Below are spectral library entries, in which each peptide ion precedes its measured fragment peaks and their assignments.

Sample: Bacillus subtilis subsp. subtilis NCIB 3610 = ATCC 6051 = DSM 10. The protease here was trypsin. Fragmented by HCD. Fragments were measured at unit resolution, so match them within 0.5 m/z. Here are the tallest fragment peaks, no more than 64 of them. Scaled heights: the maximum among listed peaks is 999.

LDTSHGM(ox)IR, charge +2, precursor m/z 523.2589
201.10 / 178 (a(2))
209.05 / 82
229.19 / 369 (b(2))
253.13 / 76
254.14 / 85
271.11 / 210 (y(2)-NH3)
271.98 / 110
278.15 / 65
283.26 / 231
288.17 / 79 (y(2))
296.90 / 64
312.12 / 126 (b(3)-H2O)
315.30 / 679 (y(5) 2+)
324.13 / 79
325.11 / 70
326.61 / 112
330.18 / 126 (b(3))
342.08 / 67
349.37 / 88
358.72 / 249 (y(6) 2+)
368.35 / 64
371.12 / 70
377.23 / 242
378.14 / 85
394.38 / 70
395.27 / 83
399.30 / 69
400.26 / 126
409.35 / 999 (y(7) 2+)
418.09 / 188 (y(3)-NH3)
423.20 / 82
428.25 / 397
429.31 / 78
434.95 / 256
437.93 / 81
449.17 / 88
457.59 / 127
462.81 / 76
466.65 / 553 (y(8) 2+)
467.45 / 172
474.05 / 66
477.10 / 66
477.93 / 98
482.25 / 121
491.28 / 823
492.11 / 780
493.30 / 136
495.40 / 131
505.24 / 527
506.20 / 293
508.37 / 90
514.45 / 512 (parent-H2O 2+)
526.12 / 138 (a(5))
565.27 / 234
629.20 / 339 (y(5))
630.12 / 74 (y(5) isotope)
652.19 / 139
716.29 / 219 (y(6))
717.29 / 64 (y(6) isotope)
753.24 / 185
754.36 / 92
817.30 / 181 (y(7))
868.46 / 64
932.27 / 89 (y(8))
Est. probability: 99%

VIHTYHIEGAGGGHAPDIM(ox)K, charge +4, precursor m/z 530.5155
213.33 / 409 (b(2))
230.20 / 226
239.22 / 244
251.16 / 207
270.39 / 176
294.27 / 378 (y(2))
310.27 / 253 (y(5) 2+)
326.33 / 248
327.18 / 145
340.15 / 164
343.27 / 238
350.27 / 272 (b(3))
353.66 / 154
362.49 / 411
376.62 / 466
382.49 / 163
391.56 / 362
397.43 / 453
402.20 / 256
407.11 / 720 (y(3))
409.22 / 234
410.74 / 160
419.65 / 300
430.45 / 264
433.05 / 211
437.36 / 149
461.97 / 328
468.16 / 593
473.44 / 315
477.70 / 741
501.15 / 424
503.19 / 316
508.26 / 164
512.62 / 303
514.78 / 225
522.50 / 529 (y(4))
525.73 / 261
526.91 / 178
539.12 / 397
540.87 / 650
555.24 / 615
556.31 / 198
564.14 / 352 (y(12) 2+)
571.95 / 206
587.61 / 366
590.89 / 260 (y(17) 3+)
595.32 / 222
596.24 / 377
597.37 / 164
600.18 / 167
609.56 / 688
615.27 / 376
619.28 / 999 (y(5))
620.31 / 328 (y(5) isotope)
626.23 / 260
628.64 / 307 (y(13) 2+)
630.79 / 389
636.67 / 658
647.31 / 448 (b(13) 2+)
652.15 / 181
653.42 / 172
690.23 / 237 (y(6))
751.17 / 571 (b(15) 2+)
752.31 / 178
Est. probability: 99%

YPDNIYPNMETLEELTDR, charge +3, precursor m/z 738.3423
212.09 / 214
213.18 / 160
215.06 / 146
217.10 / 215
240.13 / 120
243.20 / 128
244.12 / 141
245.08 / 145
261.01 / 121 (b(2))
288.17 / 118
290.12 / 131 (y(2))
326.17 / 131
327.15 / 175
328.16 / 161
333.21 / 150
343.20 / 122
344.13 / 154
391.13 / 244 (y(3))
392.10 / 183
411.18 / 133
412.14 / 125
424.16 / 129
433.19 / 160
440.17 / 118
441.17 / 211
446.23 / 228
455.25 / 126
472.23 / 118
473.18 / 142
504.24 / 235 (y(4))
512.02 / 129
516.27 / 136
524.23 / 121
533.23 / 563
558.10 / 145
575.24 / 175
586.29 / 142
592.11 / 142
603.25 / 300 (b(5))
607.21 / 164
608.18 / 165
610.25 / 198
619.07 / 119 (y(10) 2+ or b(10) 2+)
625.20 / 152
633.18 / 400 (y(5))
634.20 / 171 (y(5) isotope)
680.25 / 999
693.37 / 138
718.64 / 227
720.19 / 174
721.19 / 252
762.36 / 494 (y(6))
763.52 / 164 (y(6) isotope)
766.18 / 319 (b(6))
767.21 / 140 (b(6) isotope)
779.32 / 247
865.25 / 291
875.20 / 213 (y(7))
894.39 / 358
976.36 / 398 (y(8))
977.39 / 389
978.26 / 190
996.33 / 408
1023.38 / 573
Est. probability: 99%

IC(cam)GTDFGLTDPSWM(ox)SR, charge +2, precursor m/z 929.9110
218.09 / 162
240.15 / 140
246.13 / 124 (a(2))
256.15 / 70 (b(2)-H2O)
257.11 / 122
262.09 / 120 (y(2))
274.14 / 459 (b(2))
275.13 / 78
301.19 / 106
303.10 / 70 (a(3))
318.20 / 59
319.21 / 239
320.18 / 91
331.12 / 114 (b(3))
342.27 / 55
345.15 / 97
371.16 / 56
387.17 / 61
403.14 / 57
409.10 / 107 (y(3))
416.15 / 149
421.06 / 83
432.12 / 61 (b(4))
433.05 / 65
434.09 / 378
435.14 / 82
502.18 / 75
511.46 / 105
529.04 / 65 (b(5)-H2O)
530.15 / 58
531.25 / 61
534.33 / 55
546.17 / 66
547.21 / 127 (b(5))
548.20 / 61 (b(5) isotope)
553.24 / 64
563.09 / 90
581.11 / 124
595.29 / 66 (y(4))
621.11 / 75
638.08 / 59
688.26 / 66
715.24 / 999
716.27 / 669
717.51 / 117
734.21 / 69 (b(7)-NH3)
762.36 / 82 (y(6)-NH3)
779.21 / 909 (y(6))
780.25 / 650
781.22 / 161
830.30 / 70
831.32 / 82
894.24 / 83 (y(7))
895.32 / 145
932.36 / 122
995.46 / 191 (y(8))
996.63 / 302
1045.58 / 88
1101.42 / 170
1102.41 / 268
1109.50 / 74
1165.46 / 154 (y(10))
1166.51 / 235
1167.44 / 104
Est. probability: 99%

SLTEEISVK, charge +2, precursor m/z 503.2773
201.10 / 236 (b(2))
202.05 / 29
203.12 / 73
204.16 / 81
213.14 / 42
215.18 / 41
217.07 / 54
231.12 / 110
235.09 / 59
244.14 / 31
246.18 / 90 (y(2))
259.10 / 31
263.11 / 51
284.23 / 36
302.18 / 56 (b(3))
312.07 / 38
315.10 / 43 (y(3)-H2O)
319.22 / 78
333.20 / 218 (y(3))
334.22 / 39
360.13 / 142
361.12 / 29
363.82 / 55
385.23 / 37
391.14 / 34
394.43 / 84
403.33 / 88 (y(7) 2+)
411.13 / 35
414.21 / 35
428.19 / 32 (y(4)-H2O)
432.17 / 63
441.20 / 33
446.21 / 154 (y(4))
447.14 / 39 (y(4) isotope)
450.75 / 67
451.59 / 45
460.23 / 30
473.18 / 37
485.29 / 60
494.39 / 339 (parent-H2O 2+)
524.15 / 31
528.13 / 55
542.41 / 114
545.21 / 57
557.30 / 47 (y(5)-H2O)
560.14 / 51 (b(5))
575.22 / 249 (y(5))
576.19 / 52 (y(5) isotope)
608.34 / 31
616.34 / 95
641.05 / 44
676.71 / 47
686.27 / 39 (y(6)-H2O)
704.25 / 245 (y(6))
705.26 / 79 (y(6) isotope)
707.31 / 29
727.35 / 45
744.36 / 45
787.34 / 45 (y(7)-H2O)
804.64 / 41
805.30 / 999 (y(7))
806.30 / 288 (y(7) isotope)
815.41 / 52
859.40 / 62 (b(8))
Est. probability: 99%